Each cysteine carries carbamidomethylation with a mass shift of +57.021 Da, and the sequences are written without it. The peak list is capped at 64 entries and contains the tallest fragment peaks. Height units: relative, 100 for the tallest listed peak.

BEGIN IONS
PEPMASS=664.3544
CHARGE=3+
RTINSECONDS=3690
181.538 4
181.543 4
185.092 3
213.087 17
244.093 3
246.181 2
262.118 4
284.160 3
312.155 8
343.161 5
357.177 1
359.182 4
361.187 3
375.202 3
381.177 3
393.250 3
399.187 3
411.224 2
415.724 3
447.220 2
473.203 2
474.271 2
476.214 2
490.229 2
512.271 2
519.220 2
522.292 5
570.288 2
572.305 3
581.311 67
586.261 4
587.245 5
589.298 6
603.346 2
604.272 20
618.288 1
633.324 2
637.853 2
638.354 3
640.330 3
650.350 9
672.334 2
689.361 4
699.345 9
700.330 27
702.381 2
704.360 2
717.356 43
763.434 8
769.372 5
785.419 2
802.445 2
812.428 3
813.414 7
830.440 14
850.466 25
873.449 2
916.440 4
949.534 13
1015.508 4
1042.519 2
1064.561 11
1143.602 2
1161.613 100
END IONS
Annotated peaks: 246.181 = y2+ +VK; 393.250 = y3+ +F; 522.292 = y4+ +E; 650.350 = y5+ +Q; 763.434 = y6+ +L; 850.466 = y7+ +S; 949.534 = y8+ +V; 1064.561 = y9+ +D; 1161.613 = y10+ +P; 581.311 = y10++; 637.853 = y11++ +L; 244.093 = b2+ +QD; 343.161 = b3+ +V; 490.229 = b4+ +F; 604.272 = b5+ +N; 717.356 = b6+ +L; 830.440 = b7+ +L; 1042.519 = b9+ +PD; 633.324 = y5-NH3+; 1143.602 = y10-H2O+; 572.305 = y10-H2O++; 473.203 = b4-NH3+; 586.261 = b5-H2O+; 587.245 = b5-NH3+; 699.345 = b6-H2O+; 700.330 = b6-NH3+; 812.428 = b7-H2O+; 813.414 = b7-NH3+; 689.361 = a6+; 802.445 = a7+; 185.092 = internal PD-CO; 213.087 = internal PD; 262.118 = internal FN; 312.155 = internal PDV; 361.187 = internal VFN; 375.202 = internal FNL; 399.187 = internal PDVS; 474.271 = internal VFNL; 476.214 = internal DVFN; 512.271 = internal PDVSL; 640.330 = internal PDVSLQ; 638.354 = y11++ M+1
Best match: QDVFNLLPDVSLQEFVK
Chance of being right: 99%
Other possibilities: -
Modifications: none
Elemental formula: C92H143N21O28
Calculated monoisotopic mass: 1990.0411 Da
Explained intensity: 88%
Bond coverage: 14 of 16
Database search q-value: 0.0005
Taxon: Homo sapiens
Observed mass: 1990.041 Da

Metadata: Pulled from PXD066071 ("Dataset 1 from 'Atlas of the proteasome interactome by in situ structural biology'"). Source species: Homo sapiens. The sample: treatment: in situ SDA crosslinking with UV; fraction: SEC fraction 6. Cleaved with trypsin. MS instrument: Orbitrap Eclipse.